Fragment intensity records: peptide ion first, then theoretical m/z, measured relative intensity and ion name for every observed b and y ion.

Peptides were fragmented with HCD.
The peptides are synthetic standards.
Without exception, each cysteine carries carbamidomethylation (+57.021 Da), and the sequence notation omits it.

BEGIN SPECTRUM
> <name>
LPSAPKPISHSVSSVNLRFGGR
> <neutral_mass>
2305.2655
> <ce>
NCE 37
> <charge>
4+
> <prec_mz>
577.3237
| Product m/z | rel_int | ion |
| ----- | ----- | ----- |
| 175.1190 | 26.5 | y1 |
| 211.1441 | 27.0 | b2 |
| 298.1761 | 9.2 | b3 |
| 436.2303 | 8.5 | y4 |
| 472.5883 | 13.6 | y13(3+) |
| 501.5989 | 10.4 | y14(3+) |
| 503.2831 | 6.5 | y9(2+) |
| 546.7991 | 24.8 | y10(2+) |
| 571.6445 | 48.0 | y16(3+) |
| 596.3333 | 31.5 | y11(2+) |
| 614.3428 | 6.5 | y17(3+) |
| 639.8493 | 67.3 | y12(2+) |
| 670.3728 | 9.1 | y19(3+) |
| 699.3835 | 14.4 | y20(3+) |
| 708.3787 | 29.8 | y13(2+) |
| 731.7344 | 6.5 | y21(3+) |
| 751.8948 | 43.8 | y14(2+) |
| 808.4368 | 8.1 | y15(2+) |
| 856.9632 | 100.0 | y16(2+) |
| 857.9780 | 15.7 | b17(2+) |
| 921.0107 | 7.6 | y17(2+) |
| 969.5370 | 17.5 | y18(2+) |
END SPECTRUM

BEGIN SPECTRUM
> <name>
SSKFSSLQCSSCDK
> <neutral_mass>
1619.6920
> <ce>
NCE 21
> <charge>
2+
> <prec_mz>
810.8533
| Product m/z | rel_int | ion |
| ----- | ----- | ----- |
| 147.1128 | 20.5 | y1 |
| 303.1663 | 31.7 | b3 |
| 450.2347 | 32.9 | b4 |
| 509.2024 | 17.3 | y4 |
| 537.2667 | 62.5 | b5 |
| 596.2344 | 20.7 | y5 |
| 624.2988 | 21.5 | b6 |
| 723.8212 | 97.1 | y12(2+) |
| 737.3828 | 27.7 | b7 |
| 737.8005 | 26.8 | b13(2+) |
| 756.2651 | 68.8 | y6 |
| 865.4414 | 25.5 | b8 |
| 884.3237 | 85.4 | y7 |
| 997.4077 | 31.2 | y8 |
| 1084.4398 | 60.2 | y9 |
| 1171.4718 | 100.0 | y10 |
| 1318.5402 | 80.9 | y11 |
| 1474.5938 | 19.6 | b13 |
END SPECTRUM

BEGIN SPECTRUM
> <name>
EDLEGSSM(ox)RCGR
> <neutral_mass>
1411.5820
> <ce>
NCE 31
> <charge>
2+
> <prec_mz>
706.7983
| Product m/z | rel_int | ion |
| ----- | ----- | ----- |
| 175.1190 | 4.2 | y1 |
| 232.1404 | 3.1 | y2 |
| 245.0768 | 9.9 | b2 |
| 358.1609 | 5.7 | b3 |
| 391.6734 | 1.7 | y6(2+) |
| 392.1711 | 5.1 | y3 |
| 463.7002 | 26.5 | y8(2+) |
| 487.2035 | 3.4 | b4 |
| 528.2215 | 2.5 | y9(2+) |
| 548.2722 | 1.5 | y4 |
| 584.7635 | 100.0 | y10(2+) |
| 631.2570 | 1.1 | b6 |
| 642.2770 | 7.8 | y11(2+) |
| 926.3931 | 1.1 | y8 |
| 1021.4255 | 1.9 | b9 |
| 1181.4562 | 1.4 | b10 |
| 1238.4777 | 1.7 | b11 |
END SPECTRUM

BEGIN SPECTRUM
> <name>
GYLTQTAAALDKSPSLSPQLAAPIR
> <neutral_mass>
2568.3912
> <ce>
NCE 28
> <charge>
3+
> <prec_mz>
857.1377
| Product m/z | rel_int | ion |
| ----- | ----- | ----- |
| 175.1190 | 10.9 | y1 |
| 221.0921 | 27.9 | b2 |
| 334.1761 | 19.8 | b3 |
| 385.2558 | 20.0 | y3 |
| 433.2664 | 46.1 | y8(2+) |
| 435.2238 | 19.0 | b4 |
| 456.2929 | 18.3 | y4 |
| 476.7823 | 10.2 | y9(2+) |
| 527.3300 | 31.2 | y5 |
| 563.2824 | 4.0 | b5 |
| 625.3668 | 10.6 | y12(2+) |
| 640.4141 | 25.7 | y6 |
| 664.3301 | 6.4 | b6 |
| 668.8828 | 3.1 | y13(2+) |
| 732.9303 | 11.6 | y14(2+) |
| 735.3672 | 5.3 | b7 |
| 768.4727 | 8.7 | y7 |
| 790.4437 | 8.3 | y15(2+) |
| 846.9858 | 5.2 | y16(2+) |
| 865.5254 | 100.0 | y8 |
| 882.5043 | 19.7 | y17(2+) |
| 918.0229 | 19.0 | y18(2+) |
| 952.5574 | 43.7 | y9 |
| 953.5414 | 42.1 | y19(2+) |
| 1004.0653 | 27.7 | y20(2+) |
| 1065.6415 | 9.8 | y10 |
| 1068.0946 | 13.1 | y21(2+) |
| 1105.5524 | 3.4 | b11 |
| 1118.6184 | 26.9 | y22(2+) |
| 1152.6736 | 8.0 | y11 |
| 1175.1604 | 4.5 | y23(2+) |
| 1249.7263 | 53.0 | y12 |
| 1320.6794 | 7.8 | b13 |
| 1336.7583 | 24.1 | y13 |
| 1464.8533 | 3.8 | y14 |
| 1579.8802 | 4.6 | y15 |
| 1704.8802 | 5.1 | b17 |
END SPECTRUM

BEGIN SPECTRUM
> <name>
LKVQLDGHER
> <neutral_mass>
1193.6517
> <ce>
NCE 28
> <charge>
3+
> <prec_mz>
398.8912
| Product m/z | rel_int | ion |
| ----- | ----- | ----- |
| 175.1190 | 22.7 | y1 |
| 221.1139 | 32.7 | y3(2+) |
| 235.1603 | 1.6 | b4(2+) |
| 242.1863 | 37.9 | b2 |
| 249.6246 | 100.0 | y4(2+) |
| 291.7023 | 0.8 | b5(2+) |
| 304.1616 | 31.3 | y2 |
| 307.1381 | 16.4 | y5(2+) |
| 341.2547 | 12.9 | b3 |
| 363.6801 | 21.8 | y6(2+) |
| 427.7094 | 33.9 | y7(2+) |
| 441.2205 | 12.2 | y3 |
| 446.2560 | 1.1 | b8(2+) |
| 469.3133 | 6.0 | b4 |
| 477.2436 | 83.7 | y8(2+) |
| 498.2419 | 53.4 | y4 |
| 510.7773 | 0.3 | b9(2+) |
| 541.2911 | 68.3 | y9(2+) |
| 582.3973 | 1.1 | b5 |
| 613.2689 | 47.3 | y5 |
| 697.4243 | 3.1 | b6 |
| 726.3529 | 78.7 | y6 |
| 754.4457 | 0.5 | b7 |
| 854.4115 | 20.3 | y7 |
| 953.4799 | 6.3 | y8 |
END SPECTRUM

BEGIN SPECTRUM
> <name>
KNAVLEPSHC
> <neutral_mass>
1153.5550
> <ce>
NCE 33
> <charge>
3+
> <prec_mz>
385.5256
| Product m/z | rel_int | ion |
| ----- | ----- | ----- |
| 179.0485 | 29.1 | y1 |
| 207.1290 | 0.6 | b4(2+) |
| 243.1452 | 18.9 | b2 |
| 250.5997 | 60.6 | y4(2+) |
| 314.1823 | 31.9 | b3 |
| 316.1074 | 100.0 | y2 |
| 403.1394 | 63.5 | y3 |
| 413.2507 | 87.2 | b4 |
| 500.1922 | 93.4 | y4 |
| 526.3348 | 53.5 | b5 |
| 629.2348 | 2.6 | y5 |
| 655.3774 | 1.4 | b6 |
| 742.3188 | 0.9 | y6 |
END SPECTRUM

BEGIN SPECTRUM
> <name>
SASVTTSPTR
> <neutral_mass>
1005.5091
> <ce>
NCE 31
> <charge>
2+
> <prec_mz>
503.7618
| Product m/z | rel_int | ion |
| ----- | ----- | ----- |
| 159.0764 | 24.0 | b2 |
| 175.1190 | 9.2 | y1 |
| 246.1084 | 16.0 | b3 |
| 331.6770 | 2.1 | y6(2+) |
| 345.1768 | 2.5 | b4 |
| 373.2194 | 8.0 | y3 |
| 460.2458 | 20.6 | y9(2+) |
| 460.2514 | 20.6 | y4 |
| 561.2991 | 37.5 | y5 |
| 662.3468 | 100.0 | y6 |
| 761.4152 | 17.6 | y7 |
| 848.4472 | 28.5 | y8 |
END SPECTRUM

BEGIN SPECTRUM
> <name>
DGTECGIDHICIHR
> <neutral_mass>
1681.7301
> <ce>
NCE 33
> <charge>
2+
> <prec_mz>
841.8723
| Product m/z | rel_int | ion |
| ----- | ----- | ----- |
| 173.0557 | 5.7 | b2 |
| 175.1190 | 69.5 | y1 |
| 274.1034 | 22.3 | b3 |
| 312.1779 | 50.9 | y2 |
| 403.1460 | 10.8 | b4 |
| 425.2619 | 22.9 | y3 |
| 475.7349 | 7.1 | y7(2+) |
| 532.2769 | 2.4 | y8(2+) |
| 560.7877 | 19.5 | y9(2+) |
| 563.1766 | 5.4 | b5 |
| 585.2926 | 86.9 | y4 |
| 620.1981 | 8.9 | b6 |
| 640.8030 | 46.0 | y10(2+) |
| 698.3766 | 45.7 | y5 |
| 705.3243 | 19.6 | y11(2+) |
| 733.2821 | 5.9 | b7 |
| 754.8165 | 2.7 | b13(2+) |
| 755.8481 | 13.3 | y12(2+) |
| 784.3588 | 43.1 | y13(2+) |
| 835.4355 | 100.0 | y6 |
| 848.3091 | 6.7 | b8 |
| 950.4625 | 88.7 | y7 |
| 985.3680 | 26.6 | b9 |
| 1063.5465 | 16.3 | y8 |
| 1098.4520 | 14.6 | b10 |
| 1120.5680 | 52.3 | y9 |
| 1258.4827 | 12.0 | b11 |
| 1280.5986 | 34.6 | y10 |
| 1371.5668 | 6.6 | b12 |
| 1409.6412 | 8.5 | y11 |
| 1508.6257 | 7.3 | b13 |
END SPECTRUM

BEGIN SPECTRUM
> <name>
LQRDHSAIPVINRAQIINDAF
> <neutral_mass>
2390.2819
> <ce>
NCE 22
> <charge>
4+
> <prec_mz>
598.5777
| Product m/z | rel_int | ion |
| ----- | ----- | ----- |
| 166.0863 | 100.0 | y1 |
| 237.1234 | 13.7 | y2 |
| 369.1881 | 1.8 | b6(2+) |
| 404.7067 | 11.5 | b7(2+) |
| 461.2487 | 47.3 | b8(2+) |
| 509.7751 | 2.5 | b9(2+) |
| 559.3093 | 8.7 | b10(2+) |
| 567.3165 | 17.6 | b15(3+) |
| 605.0112 | 43.9 | b16(3+) |
| 642.7059 | 25.9 | b17(3+) |
| 680.7202 | 9.8 | b18(3+) |
| 719.0626 | 64.9 | b19(3+) |
| 742.7416 | 27.4 | b20(3+) |
| 850.4712 | 9.2 | b15(2+) |
| 907.0132 | 24.2 | b16(2+) |
| 921.4901 | 18.9 | b8 |
| 963.5552 | 11.6 | b17(2+) |
END SPECTRUM

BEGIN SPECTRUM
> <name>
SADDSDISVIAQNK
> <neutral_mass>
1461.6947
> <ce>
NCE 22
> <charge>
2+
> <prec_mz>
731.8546
| Product m/z | rel_int | ion |
| ----- | ----- | ----- |
| 147.1128 | 3.9 | y1 |
| 159.0764 | 19.2 | b2 |
| 261.1557 | 17.7 | y2 |
| 274.1034 | 14.2 | b3 |
| 389.1303 | 15.3 | b4 |
| 389.2143 | 18.2 | y3 |
| 460.2514 | 68.2 | y4 |
| 476.1623 | 10.7 | b5 |
| 573.3355 | 54.6 | y5 |
| 591.1893 | 27.4 | b6 |
| 652.8201 | 7.5 | y12(2+) |
| 672.4039 | 21.2 | y6 |
| 688.3386 | 1.8 | y13(2+) |
| 704.2733 | 28.9 | b7 |
| 759.4359 | 100.0 | y7 |
| 791.3054 | 8.3 | b8 |
| 872.5200 | 23.6 | y8 |
| 890.3738 | 12.2 | b9 |
| 987.5469 | 26.2 | y9 |
| 1003.4578 | 15.3 | b10 |
| 1074.5790 | 25.0 | y10 |
| 1189.6060 | 17.0 | y11 |
| 1202.5536 | 3.9 | b12 |
| 1304.6328 | 26.4 | y12 |
| 1316.5964 | 2.4 | b13 |
END SPECTRUM

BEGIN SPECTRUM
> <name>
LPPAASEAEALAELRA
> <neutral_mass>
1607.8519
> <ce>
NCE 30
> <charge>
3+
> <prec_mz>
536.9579
| Product m/z | rel_int | ion |
| ----- | ----- | ----- |
| 211.1441 | 4.8 | b2 |
| 246.1561 | 1.9 | y2 |
| 280.1635 | 1.9 | y5(2+) |
| 336.7056 | 3.0 | y6(2+) |
| 359.2401 | 14.4 | y3 |
| 379.2340 | 1.2 | b4 |
| 450.2711 | 4.2 | b5 |
| 488.2827 | 25.2 | y4 |
| 536.7853 | 3.0 | y10(2+) |
| 537.3031 | 100.0 | b6 |
| 559.3198 | 58.9 | y5 |
| 666.3457 | 10.0 | b7 |
| 672.4039 | 22.0 | y6 |
| 699.8648 | 2.9 | y14(2+) |
| 737.3828 | 12.4 | b8 |
| 743.4410 | 13.3 | y7 |
| 866.4254 | 17.9 | b9 |
| 872.4836 | 4.2 | y8 |
| 937.4625 | 21.2 | b10 |
| 943.5208 | 1.3 | y9 |
| 1050.5466 | 1.6 | b11 |
| 1159.5953 | 0.6 | y11 |
| 1230.6324 | 0.7 | y12 |
END SPECTRUM

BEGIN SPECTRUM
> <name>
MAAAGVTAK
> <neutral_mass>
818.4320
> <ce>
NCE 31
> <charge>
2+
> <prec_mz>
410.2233
| Product m/z | rel_int | ion |
| ----- | ----- | ----- |
| 147.1128 | 13.1 | y1 |
| 203.0849 | 46.2 | b2 |
| 218.1499 | 15.4 | y2 |
| 273.6659 | 0.4 | y6(2+) |
| 274.1220 | 23.0 | b3 |
| 309.1845 | 0.4 | y7(2+) |
| 319.1976 | 40.3 | y3 |
| 345.1591 | 0.7 | b4 |
| 418.2660 | 4.4 | y4 |
| 475.2875 | 32.5 | y5 |
| 546.3246 | 40.6 | y6 |
| 617.3617 | 100.0 | y7 |
| 688.3988 | 72.8 | y8 |
END SPECTRUM

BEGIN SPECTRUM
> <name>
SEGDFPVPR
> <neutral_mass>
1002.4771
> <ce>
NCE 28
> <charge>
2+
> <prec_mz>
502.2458
| Product m/z | rel_int | ion |
| ----- | ----- | ----- |
| 175.1190 | 2.2 | y1 |
| 217.0819 | 58.6 | b2 |
| 234.6501 | 3.1 | y4(2+) |
| 272.1717 | 21.5 | y2 |
| 274.1034 | 8.5 | b3 |
| 308.1843 | 3.8 | y5(2+) |
| 371.2401 | 5.1 | y3 |
| 389.1303 | 17.3 | b4 |
| 394.2085 | 0.2 | y7(2+) |
| 458.7298 | 1.2 | y8(2+) |
| 468.2929 | 93.9 | y4 |
| 536.1987 | 8.0 | b5 |
| 615.3613 | 51.2 | y5 |
| 633.2515 | 0.8 | b6 |
| 730.3882 | 11.1 | y6 |
| 732.3199 | 2.0 | b7 |
| 787.4097 | 100.0 | y7 |
| 916.4523 | 1.2 | y8 |
END SPECTRUM